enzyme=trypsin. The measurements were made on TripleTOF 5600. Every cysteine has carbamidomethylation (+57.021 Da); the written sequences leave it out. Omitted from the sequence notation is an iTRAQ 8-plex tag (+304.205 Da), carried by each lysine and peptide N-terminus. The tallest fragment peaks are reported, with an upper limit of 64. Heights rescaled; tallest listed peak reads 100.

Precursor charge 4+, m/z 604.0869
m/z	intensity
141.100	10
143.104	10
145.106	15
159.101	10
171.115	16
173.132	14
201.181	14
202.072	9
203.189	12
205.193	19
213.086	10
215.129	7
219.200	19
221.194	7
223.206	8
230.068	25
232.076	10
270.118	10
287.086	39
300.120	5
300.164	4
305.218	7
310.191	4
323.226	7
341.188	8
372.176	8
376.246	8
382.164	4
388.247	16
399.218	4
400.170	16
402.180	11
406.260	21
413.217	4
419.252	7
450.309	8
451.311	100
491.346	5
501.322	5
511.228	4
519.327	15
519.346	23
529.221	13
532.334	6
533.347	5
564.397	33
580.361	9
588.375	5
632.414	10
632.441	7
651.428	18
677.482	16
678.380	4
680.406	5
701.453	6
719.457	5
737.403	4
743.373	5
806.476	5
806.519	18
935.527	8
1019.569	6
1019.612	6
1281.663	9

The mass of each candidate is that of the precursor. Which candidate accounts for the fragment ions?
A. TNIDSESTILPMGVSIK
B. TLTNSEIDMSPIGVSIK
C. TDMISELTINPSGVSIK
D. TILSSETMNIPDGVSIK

Answer: D
b and y ions matched to peaks: 4 for A, 5 for B, 4 for C and 9 for D.

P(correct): 0.99
Peak assignments: y1 451.311, y2 564.397, y3 651.428, y7 1019.612, b1 406.260, b2 519.346, b4 719.457, b6 935.527, b9 1281.663, b4-H2O 701.453, a2 491.346